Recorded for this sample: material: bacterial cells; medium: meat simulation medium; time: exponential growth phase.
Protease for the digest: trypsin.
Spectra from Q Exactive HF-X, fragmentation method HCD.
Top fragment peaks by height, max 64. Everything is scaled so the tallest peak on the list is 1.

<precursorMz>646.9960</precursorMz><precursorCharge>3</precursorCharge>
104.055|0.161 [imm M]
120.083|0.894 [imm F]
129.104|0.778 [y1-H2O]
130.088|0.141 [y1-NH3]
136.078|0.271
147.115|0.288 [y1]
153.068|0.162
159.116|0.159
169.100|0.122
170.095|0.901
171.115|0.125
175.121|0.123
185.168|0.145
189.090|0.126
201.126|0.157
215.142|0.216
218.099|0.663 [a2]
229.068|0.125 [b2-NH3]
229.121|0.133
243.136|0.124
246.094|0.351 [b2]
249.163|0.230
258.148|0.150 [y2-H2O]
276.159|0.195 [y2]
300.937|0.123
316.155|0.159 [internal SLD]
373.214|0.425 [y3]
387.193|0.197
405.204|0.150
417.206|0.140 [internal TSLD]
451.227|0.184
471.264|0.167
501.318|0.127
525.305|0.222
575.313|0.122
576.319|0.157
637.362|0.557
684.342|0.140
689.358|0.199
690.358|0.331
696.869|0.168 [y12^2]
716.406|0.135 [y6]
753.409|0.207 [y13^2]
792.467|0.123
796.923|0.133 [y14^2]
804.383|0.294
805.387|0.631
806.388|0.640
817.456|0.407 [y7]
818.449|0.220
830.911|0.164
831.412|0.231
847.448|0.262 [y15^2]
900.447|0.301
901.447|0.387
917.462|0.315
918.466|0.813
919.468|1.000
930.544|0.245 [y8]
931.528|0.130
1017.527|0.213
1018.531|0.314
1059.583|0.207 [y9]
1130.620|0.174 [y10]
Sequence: NMTSLDFAEITTNKPEK
Confidence: 0.99
Other contenders: none found
Elemental formula: C83H135N21O30S | Error: +13.3 ppm | Matched intensity: 36% | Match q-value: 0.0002 | Residues the ladder does not order: N1-M2, D6-F7, T12-K14